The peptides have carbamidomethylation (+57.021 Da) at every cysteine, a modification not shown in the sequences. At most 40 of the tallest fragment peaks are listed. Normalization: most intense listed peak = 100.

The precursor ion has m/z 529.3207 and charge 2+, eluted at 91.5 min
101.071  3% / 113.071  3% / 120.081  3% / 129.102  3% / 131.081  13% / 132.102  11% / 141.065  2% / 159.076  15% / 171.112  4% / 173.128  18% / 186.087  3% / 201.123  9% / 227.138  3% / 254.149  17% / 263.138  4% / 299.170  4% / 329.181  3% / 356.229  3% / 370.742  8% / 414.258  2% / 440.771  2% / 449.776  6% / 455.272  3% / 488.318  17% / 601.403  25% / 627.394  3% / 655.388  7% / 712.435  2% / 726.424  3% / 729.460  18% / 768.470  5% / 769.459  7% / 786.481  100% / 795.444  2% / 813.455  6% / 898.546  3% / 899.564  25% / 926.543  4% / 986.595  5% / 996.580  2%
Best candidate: ASLGQIRSLL
Confidence: 99%
Mods: none; Chemical formula: C46H84N14O14; Precursor error: -2.2 ppm; Matched intensity: 88%; Bond coverage: 9 of 9; Species: Homo sapiens; Observed mass: 1056.627 Da
Fragment ions: 101.07 = Q immonium; 131.08 = a2+; 132.10 = y1+; 141.07 = b2-H2O+; 159.08 = b2+; 171.11 = LG internal; 173.13 = SL-CO internal; 186.09 = GQ internal; 201.12 = SL internal; 254.15 = b3-H2O+; 299.17 = LGQ internal; 329.18 = b4+; 356.23 = y6-H2O++; 455.27 = GQIR internal; 488.32 = y4+; 601.40 = y5+; 712.44 = y6-NH3+; 726.42 = b7+; 729.46 = y6+; 768.47 = y7-H2O+; 769.46 = y7-NH3+; 786.48 = y7+; 795.44 = b8-H2O+; 813.46 = b8+; 898.55 = a9+; 899.56 = y8+; 926.54 = b9+; 986.60 = y9+

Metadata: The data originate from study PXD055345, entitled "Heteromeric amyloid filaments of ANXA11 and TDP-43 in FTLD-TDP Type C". Sampled organism(s): Homo sapiens. Experimental condition: material: prefrontal cortex, sarkosyl-insoluble filament extract; clinical group: FTLD-TDP type C; extract: sarkosyl-insoluble, chymotrypsin digest; fraction: 2. The proteins had been digested by chymotrypsin. Recorded with HCD fragmentation (instrument: Q Exactive Plus).